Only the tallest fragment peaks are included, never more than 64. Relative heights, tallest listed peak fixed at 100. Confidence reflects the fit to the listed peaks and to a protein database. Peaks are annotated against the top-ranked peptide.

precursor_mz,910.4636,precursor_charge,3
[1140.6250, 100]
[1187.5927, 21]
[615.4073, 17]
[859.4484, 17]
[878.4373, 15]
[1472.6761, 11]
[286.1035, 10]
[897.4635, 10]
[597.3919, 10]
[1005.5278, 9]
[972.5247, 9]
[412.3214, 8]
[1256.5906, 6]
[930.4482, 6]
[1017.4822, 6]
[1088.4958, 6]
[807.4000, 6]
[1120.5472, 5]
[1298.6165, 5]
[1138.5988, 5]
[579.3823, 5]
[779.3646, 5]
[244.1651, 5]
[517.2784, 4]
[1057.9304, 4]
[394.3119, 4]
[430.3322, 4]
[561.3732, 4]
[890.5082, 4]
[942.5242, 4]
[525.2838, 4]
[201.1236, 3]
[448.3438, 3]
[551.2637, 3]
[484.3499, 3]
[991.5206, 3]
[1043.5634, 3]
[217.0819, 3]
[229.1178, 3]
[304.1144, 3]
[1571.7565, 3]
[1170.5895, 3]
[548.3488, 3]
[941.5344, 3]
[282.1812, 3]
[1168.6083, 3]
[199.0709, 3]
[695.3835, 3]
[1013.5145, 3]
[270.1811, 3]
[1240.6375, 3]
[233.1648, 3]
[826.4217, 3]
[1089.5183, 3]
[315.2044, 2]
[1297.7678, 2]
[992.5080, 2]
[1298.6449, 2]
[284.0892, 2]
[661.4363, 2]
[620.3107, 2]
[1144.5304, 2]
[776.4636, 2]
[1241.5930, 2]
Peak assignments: 244.17 [y2 +PK] | 315.20 [y3 +A] | 517.28 [y5 +AM] | 859.45 [y8 +GWV] | 972.52 [y9 +L] | 1043.56 [y10 +A] | 1140.63 [y11 +P] | 930.45 [b8] | 1017.48 [b9 +S] | 1088.50 [b10 +A] | 1187.59 [b11 +V] | 1256.59 [b12-H2O] | 1472.68 [b14-H2O] | 1571.76 [b15-H2O] | 199.07 [int SE-H2O] | 201.12 [int LS] | 217.08 [int SE] | 282.18 [int PAL] | 286.10 [int SES-H2O] | 304.11 [int SES] | 525.28 [int PALGW]
Ranking:
#1 SSPFFNHLSAVSESVPALGWVAMAPK [0.90]
Modified residues: none
Formula: C126H189N31O35S
Theoretical neutral mass: 2728.3683 Da
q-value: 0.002
Protein match: Adenylyl cyclase-associated protein (cap1, Q6YBS2)
Protein positions: 121-146
Taxon: Danio rerio
Measured neutral mass: 2728.369 Da

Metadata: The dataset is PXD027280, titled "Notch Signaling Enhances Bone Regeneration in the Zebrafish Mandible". The sample was obtained from Danio rerio. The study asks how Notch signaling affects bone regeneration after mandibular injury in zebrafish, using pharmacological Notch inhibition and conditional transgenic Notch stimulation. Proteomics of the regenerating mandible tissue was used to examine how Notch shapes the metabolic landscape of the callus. The sample: material: regenerating mandible tissue. Proteolysis: trypsin. Instrument for these spectra: Q Exactive HF. Fragment m/z values are singly charged equivalents where a charge could be assigned, and as recorded otherwise.